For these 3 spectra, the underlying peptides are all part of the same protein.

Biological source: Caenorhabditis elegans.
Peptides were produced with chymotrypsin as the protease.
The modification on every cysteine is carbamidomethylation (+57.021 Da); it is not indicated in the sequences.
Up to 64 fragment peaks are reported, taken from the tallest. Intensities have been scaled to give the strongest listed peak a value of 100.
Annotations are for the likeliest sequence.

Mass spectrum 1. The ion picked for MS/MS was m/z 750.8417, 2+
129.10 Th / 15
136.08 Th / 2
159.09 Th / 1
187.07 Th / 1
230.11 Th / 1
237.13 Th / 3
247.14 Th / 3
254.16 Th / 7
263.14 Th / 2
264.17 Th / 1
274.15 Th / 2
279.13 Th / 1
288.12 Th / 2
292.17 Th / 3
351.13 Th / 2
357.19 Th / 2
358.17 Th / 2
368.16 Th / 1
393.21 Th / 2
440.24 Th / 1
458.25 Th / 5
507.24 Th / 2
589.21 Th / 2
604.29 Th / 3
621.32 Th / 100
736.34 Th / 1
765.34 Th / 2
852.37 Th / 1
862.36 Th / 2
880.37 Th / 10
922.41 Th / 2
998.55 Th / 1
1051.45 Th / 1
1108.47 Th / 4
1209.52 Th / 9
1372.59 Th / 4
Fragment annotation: {"y2 +WY": 368.16, "y4 +PR": 621.32, "y5 +D": 736.34, "y7 +AD": 922.41, "y8 +E": 1051.45, "y9 +G": 1108.47, "y10 +T": 1209.52, "y11 +Y": 1372.59, "b2 +KY": 292.17, "b3 +T": 393.21, "b7": 765.34, "b8 +D": 880.37, "y3-NH3": 507.24, "y4-NH3": 604.29, "b2-H2O": 274.15, "b8-H2O": 862.36, "a2": 264.17, "a8": 852.37, "GE internal": 187.07, "PR internal": 254.16, "TGE internal": 288.12, "PRW internal": 440.24, "Y immonium": 136.08, "W immonium": 159.09}
ID: KYTGEADDPRWY (99%)

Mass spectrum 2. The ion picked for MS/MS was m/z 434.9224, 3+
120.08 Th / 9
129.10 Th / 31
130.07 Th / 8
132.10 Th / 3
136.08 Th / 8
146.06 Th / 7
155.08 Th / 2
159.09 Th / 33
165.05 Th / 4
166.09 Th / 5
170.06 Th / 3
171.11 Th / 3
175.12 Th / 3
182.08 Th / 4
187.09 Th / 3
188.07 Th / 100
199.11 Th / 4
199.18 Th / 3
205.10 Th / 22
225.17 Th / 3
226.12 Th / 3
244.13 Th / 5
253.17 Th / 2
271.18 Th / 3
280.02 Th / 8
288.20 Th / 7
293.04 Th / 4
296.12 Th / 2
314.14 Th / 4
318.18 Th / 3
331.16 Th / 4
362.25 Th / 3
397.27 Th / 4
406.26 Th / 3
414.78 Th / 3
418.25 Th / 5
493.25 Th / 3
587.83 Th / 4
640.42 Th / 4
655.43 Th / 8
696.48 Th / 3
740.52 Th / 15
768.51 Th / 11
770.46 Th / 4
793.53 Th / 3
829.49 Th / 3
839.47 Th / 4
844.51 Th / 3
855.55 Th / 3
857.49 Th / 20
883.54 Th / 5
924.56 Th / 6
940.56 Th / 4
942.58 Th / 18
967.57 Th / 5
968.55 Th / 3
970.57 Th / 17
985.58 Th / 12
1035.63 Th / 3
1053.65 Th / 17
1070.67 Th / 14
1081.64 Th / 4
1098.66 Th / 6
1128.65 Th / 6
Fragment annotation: {"y1 +W": 205.10, "y2 +L": 318.18, "y6": 844.51, "y9(2+) +SDK": 587.83, "b3 +KSD": 331.16, "b3(2+)": 166.09, "b8": 985.58, "b9 +L": 1098.66, "y1-H2O": 187.09, "b2-NH3": 199.11, "b3-NH3": 314.14, "b8-H2O": 967.57, "b8-NH3": 968.55, "b9-NH3": 1081.64, "a9": 1070.67, "W immonium": 159.09}
ID: KSDKKRLELW (99%)

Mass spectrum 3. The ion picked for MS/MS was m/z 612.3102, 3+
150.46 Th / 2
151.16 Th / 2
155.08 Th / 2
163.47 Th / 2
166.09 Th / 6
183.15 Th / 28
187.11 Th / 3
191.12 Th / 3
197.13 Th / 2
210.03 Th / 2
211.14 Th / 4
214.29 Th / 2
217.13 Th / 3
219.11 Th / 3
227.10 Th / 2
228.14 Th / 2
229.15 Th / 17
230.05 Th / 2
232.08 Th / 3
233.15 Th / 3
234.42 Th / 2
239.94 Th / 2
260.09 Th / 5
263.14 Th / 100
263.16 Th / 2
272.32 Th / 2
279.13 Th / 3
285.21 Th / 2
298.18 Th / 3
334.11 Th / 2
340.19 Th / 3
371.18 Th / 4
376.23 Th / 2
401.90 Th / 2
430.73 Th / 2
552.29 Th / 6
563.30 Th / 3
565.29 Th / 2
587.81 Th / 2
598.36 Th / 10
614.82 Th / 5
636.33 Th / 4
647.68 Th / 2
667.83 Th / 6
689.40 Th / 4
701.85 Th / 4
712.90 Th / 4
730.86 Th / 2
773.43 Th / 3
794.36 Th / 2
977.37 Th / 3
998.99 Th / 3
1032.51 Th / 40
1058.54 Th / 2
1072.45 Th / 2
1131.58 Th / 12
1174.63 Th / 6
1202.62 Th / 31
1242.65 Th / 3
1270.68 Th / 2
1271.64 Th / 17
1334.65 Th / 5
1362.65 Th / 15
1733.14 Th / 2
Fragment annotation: {"y1 +F": 166.09, "y2 +P": 263.14, "y3 +I": 376.23, "b2 +KR": 285.21, "b4 +DY": 563.30, "b6 +PL": 773.43, "b7(2+) +S": 430.73, "b9 +GD": 1032.51, "b10 +V": 1131.58, "b11 +A": 1202.62, "b12 +C": 1362.65, "a11": 1174.63, "a12": 1334.65, "PL-CO internal": 183.15, "PL internal": 211.14, "AC internal": 232.08, "SGD internal": 260.09, "PLS internal": 298.18, "CPI internal": 371.18}
ID: KRDYPLSGDVACPIPF (99%)

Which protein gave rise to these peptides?
Domain of unknown function DX domain-containing protein (CELE_T10E9.4, O01600).

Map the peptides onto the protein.
KYTGEADDPRWY (117-128), KRDYPLSGDVACPIPF (129-144), KSDKKRLELW (369-378).

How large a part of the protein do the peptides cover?
38 of 649 residues, which is 6%.